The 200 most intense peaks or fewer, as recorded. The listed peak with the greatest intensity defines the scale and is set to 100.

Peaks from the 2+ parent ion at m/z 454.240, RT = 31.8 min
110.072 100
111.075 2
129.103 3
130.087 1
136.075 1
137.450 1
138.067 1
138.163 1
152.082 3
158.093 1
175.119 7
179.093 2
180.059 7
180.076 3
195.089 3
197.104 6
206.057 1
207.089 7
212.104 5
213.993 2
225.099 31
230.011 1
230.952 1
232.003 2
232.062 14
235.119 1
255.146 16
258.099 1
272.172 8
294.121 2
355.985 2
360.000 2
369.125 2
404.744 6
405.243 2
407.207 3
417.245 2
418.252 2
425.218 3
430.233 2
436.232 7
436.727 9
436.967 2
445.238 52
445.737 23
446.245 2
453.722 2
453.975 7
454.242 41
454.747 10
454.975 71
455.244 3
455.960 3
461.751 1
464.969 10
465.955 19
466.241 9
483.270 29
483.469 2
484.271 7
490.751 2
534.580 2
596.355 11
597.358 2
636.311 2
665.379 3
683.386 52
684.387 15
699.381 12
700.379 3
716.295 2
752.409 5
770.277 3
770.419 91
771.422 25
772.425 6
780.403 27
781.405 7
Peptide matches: {"HSSLPNPR": "good, 90%"}
Modifications: none
Theoretical neutral mass: 906.4672 Da
Explained intensity: 68%
Backbone bonds with an ion: 6 of 7
Protein's organism: Homo sapiens
Precursor neutral mass: 906.465 Da
Stretches of unproven order: P5-N6
Fragment ions:
110.072	H immonium
770.419	y7
683.386	y6
445.238	precursor-H2O++
454.242	precursor++
225.099	b2
483.270	y4
771.422	y7 isotope
445.737	precursor-H2O++ isotope
255.146	y2-NH3
684.387	y6 isotope
596.355	y5
454.747	precursor++ isotope
466.241	y4-NH3
272.172	y2
175.119	y1
484.271	y4 isotope
207.089	b2-H2O
197.104	a2
772.425	y7 2nd isotope
212.104	int PN
752.409	y7-H2O
425.218	b4
665.379	y6-H2O
407.207	b4-H2O
111.075	H immonium isotope
294.121	b3-H2O
636.311	b6
597.358	y5 isotope
158.093	y1-NH3

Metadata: Organism(s): Homo sapiens. Fragmentation = HCD.